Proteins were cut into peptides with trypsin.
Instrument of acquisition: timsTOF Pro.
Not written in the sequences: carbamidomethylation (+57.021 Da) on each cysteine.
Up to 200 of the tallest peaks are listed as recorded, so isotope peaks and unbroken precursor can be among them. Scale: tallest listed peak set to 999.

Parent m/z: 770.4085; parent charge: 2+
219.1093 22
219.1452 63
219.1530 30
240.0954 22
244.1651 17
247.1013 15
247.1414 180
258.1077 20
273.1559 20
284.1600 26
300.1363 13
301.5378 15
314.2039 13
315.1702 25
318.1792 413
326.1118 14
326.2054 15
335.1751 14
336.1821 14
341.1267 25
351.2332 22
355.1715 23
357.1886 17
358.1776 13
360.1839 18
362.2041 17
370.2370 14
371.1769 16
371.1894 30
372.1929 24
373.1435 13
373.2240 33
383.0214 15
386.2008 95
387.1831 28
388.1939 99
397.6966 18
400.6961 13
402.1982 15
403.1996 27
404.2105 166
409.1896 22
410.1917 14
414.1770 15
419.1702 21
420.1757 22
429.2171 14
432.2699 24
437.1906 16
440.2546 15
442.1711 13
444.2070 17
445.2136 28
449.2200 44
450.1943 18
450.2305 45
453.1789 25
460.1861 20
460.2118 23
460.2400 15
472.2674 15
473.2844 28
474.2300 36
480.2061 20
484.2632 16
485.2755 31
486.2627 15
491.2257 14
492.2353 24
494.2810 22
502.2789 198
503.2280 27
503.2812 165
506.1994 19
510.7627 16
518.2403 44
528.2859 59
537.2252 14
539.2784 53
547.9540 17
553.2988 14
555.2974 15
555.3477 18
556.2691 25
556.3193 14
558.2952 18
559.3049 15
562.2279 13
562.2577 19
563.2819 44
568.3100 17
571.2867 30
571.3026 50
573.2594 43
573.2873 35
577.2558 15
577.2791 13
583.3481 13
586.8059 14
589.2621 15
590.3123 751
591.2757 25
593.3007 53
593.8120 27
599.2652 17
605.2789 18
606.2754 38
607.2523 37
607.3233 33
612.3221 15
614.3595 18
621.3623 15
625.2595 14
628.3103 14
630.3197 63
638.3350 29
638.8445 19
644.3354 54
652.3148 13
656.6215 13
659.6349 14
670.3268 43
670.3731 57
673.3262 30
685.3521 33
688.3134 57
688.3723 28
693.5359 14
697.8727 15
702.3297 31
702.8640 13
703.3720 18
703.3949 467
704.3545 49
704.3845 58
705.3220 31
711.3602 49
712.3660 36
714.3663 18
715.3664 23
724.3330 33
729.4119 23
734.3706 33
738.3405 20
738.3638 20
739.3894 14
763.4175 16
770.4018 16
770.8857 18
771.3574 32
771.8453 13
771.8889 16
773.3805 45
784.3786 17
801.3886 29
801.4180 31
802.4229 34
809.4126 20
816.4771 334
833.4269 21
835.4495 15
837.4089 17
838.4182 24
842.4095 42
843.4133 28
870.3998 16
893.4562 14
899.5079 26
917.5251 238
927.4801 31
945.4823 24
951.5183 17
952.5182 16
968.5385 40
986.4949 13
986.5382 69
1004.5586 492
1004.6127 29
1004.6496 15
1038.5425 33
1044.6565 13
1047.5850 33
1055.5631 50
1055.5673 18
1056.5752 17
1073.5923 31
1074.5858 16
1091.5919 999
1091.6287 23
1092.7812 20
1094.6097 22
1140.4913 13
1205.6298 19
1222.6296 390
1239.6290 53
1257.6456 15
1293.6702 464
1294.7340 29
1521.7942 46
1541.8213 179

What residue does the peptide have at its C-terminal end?
Lysine, written K.

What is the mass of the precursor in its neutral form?
1538.802 Da, obtained as 2 × (m/z − 1.00728).

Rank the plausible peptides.
VFAMSSTLISVQEK, 99%

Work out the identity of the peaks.
1091.5919 y10, 590.3123 y5, 1004.5586 y9, 703.3949 y6, 1293.6702 y12, 318.1792 b3, 1222.6296 y11, 816.4771 y7, 917.5251 y8, 247.1414 b2, 404.2105 y3, 386.2008 y3-H2O, 986.5382 y9-H2O, 219.1452 a2, 449.2200 b4, 518.2403 b5-H2O, 573.2873 y5-NH3, 724.3330 b7, 485.2755 y4-H2O, 1073.5923 y10-H2O, 638.3350 y12-H2O++, 387.1831 y3-NH3, 899.5079 y8-H2O, 240.0954 internal QE-H2O, 258.1077 internal QE, 605.2789 b6-H2O, 444.2070 internal SVQE, 837.4089 b8, 770.4018 p++, 314.2039 internal LIS

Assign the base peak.
At m/z 1091.5919: y10, corresponding to the last 10 residues (SSTLISVQEK), charge 1+.

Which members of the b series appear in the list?
b2, b3, b4, b7 and b8.